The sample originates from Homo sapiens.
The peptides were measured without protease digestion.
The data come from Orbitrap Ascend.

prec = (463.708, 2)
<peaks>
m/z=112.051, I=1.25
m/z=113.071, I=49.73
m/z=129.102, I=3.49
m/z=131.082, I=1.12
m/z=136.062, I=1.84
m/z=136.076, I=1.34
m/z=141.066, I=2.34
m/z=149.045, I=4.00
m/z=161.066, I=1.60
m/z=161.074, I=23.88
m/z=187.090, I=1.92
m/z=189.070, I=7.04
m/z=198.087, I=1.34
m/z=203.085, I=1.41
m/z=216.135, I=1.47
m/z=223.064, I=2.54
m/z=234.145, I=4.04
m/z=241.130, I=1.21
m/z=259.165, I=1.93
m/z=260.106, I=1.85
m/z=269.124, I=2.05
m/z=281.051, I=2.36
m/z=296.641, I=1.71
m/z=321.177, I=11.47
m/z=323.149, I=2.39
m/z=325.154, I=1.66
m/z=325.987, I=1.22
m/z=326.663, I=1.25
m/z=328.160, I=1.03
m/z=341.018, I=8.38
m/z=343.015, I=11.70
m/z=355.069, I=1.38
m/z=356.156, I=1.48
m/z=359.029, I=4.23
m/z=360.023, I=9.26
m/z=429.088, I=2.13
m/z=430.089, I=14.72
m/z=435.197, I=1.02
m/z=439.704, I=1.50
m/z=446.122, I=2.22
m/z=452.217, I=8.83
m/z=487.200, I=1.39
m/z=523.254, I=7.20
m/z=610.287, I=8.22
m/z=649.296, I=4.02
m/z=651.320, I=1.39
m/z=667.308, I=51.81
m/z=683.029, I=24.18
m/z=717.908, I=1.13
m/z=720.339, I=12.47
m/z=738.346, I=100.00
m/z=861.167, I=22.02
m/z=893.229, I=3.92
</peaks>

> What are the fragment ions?
ion	m/z
y(8)	738.346
y(7)	667.308
a(2)	161.074
y(8)-H2O	720.339
y(3)	321.177
y(4)	452.217
y(6)	610.287
y(5)	523.254
b(2)	189.070
y(2)	234.145
y(7)-H2O	649.296
y(1)-H2O	129.102
b(3)	260.106
y(6)-H2O^2	296.641
y(7)-H2O^2	325.154
y(2)-H2O	216.135
int MA	203.085
y(9)^2	435.197

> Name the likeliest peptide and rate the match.
GMAGSAMSSK
Confidence: firm

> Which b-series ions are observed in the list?
b2 and b3.

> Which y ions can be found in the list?
y2, y3, y4, y5, y6, y7, y8 and y9.

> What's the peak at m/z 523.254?
m/z 523.254, ion y(5), the last 5 residues (AMSSK), charge 1+.

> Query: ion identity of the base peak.
The peak at m/z 738.346 is y(8): the last 8 residues (AGSAMSSK), charge 1+.